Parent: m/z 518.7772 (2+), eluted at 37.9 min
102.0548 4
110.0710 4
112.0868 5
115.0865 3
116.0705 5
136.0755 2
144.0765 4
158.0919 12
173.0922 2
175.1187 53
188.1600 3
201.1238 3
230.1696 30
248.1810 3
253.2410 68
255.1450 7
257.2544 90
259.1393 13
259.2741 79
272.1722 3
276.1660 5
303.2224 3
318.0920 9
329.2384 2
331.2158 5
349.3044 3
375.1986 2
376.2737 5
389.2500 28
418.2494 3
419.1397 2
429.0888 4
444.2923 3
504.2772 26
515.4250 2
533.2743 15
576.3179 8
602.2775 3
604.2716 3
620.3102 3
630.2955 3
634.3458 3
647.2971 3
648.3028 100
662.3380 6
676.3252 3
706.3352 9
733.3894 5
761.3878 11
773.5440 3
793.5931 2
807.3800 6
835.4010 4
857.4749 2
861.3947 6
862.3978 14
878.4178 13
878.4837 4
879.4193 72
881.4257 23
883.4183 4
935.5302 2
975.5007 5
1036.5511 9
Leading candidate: (tmt)-TSDDITR, probability 99%
PTMs: a TMT 6/10/11-plex tag on the N-terminus
Molecular formula: C39[13C]4H74N11[15N]O17
Precursor error: -0.1 ppm
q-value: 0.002
From protein: Laminin, gamma 1 (MGAL_10B079776, A0A8B6GPC6)
Species: Mytilus galloprovincialis
Neutral mass: 1035.540 Da
Stretches of unproven order: none
Fragment annotation:
102.0548 4 ?
110.0710 4 ?
112.0868 5 imm. R-NH3
115.0865 3 ?
116.0705 5 ?
136.0755 2 ?
144.0765 4 ?
158.0919 12 y1-NH3
173.0922 2 ?
175.1187 53 y1
188.1600 3 ?
201.1238 3 ?
230.1696 30 intact tag
248.1810 3 ?
253.2410 68 ?
255.1450 7 ?
257.2544 90 ?
259.1393 13 y2-NH3
259.2741 79 ?
272.1722 3 ?
276.1660 5 y2
303.2224 3 a1
318.0920 9 internal SDD
329.2384 2 ?
331.2158 5 b1
349.3044 3 ?
375.1986 2 ?
376.2737 5 ?
389.2500 28 y3
418.2494 3 b2
419.1397 2 ?
429.0888 4 ?
444.2923 3 ?
504.2772 26 y4
515.4250 2 ?
533.2743 15 b3
576.3179 8 ?
602.2775 3 y5-NH3
604.2716 3 ?
620.3102 3 a4
630.2955 3 b4-H2O
634.3458 3 ?
647.2971 3 ?
648.3028 100 b4
662.3380 6 ?
676.3252 3 ?
706.3352 9 y6
733.3894 5 a5
761.3878 11 b5
773.5440 3 ?
793.5931 2 ?
807.3800 6 ?
835.4010 4 ?
857.4749 2 ?
861.3947 6 ?
862.3978 14 ?
878.4178 13 ?
878.4837 4 ?
879.4193 72 ?
881.4257 23 ?
883.4183 4 ?
935.5302 2 ?
975.5007 5 ?
1036.5511 9 parent

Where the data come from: The sample is from Mytilus galloprovincialis. Conditions of this sample: run type: fraction series; material: gills; mixed conditions: control, solvent control (acetone) and TDCPP 10 µg/L at 7 and 28 days; extract: high pH reversed-phase peptide fraction; fraction: fraction 1. Protease used: trypsin. The instrument used was LTQ Orbitrap Elite.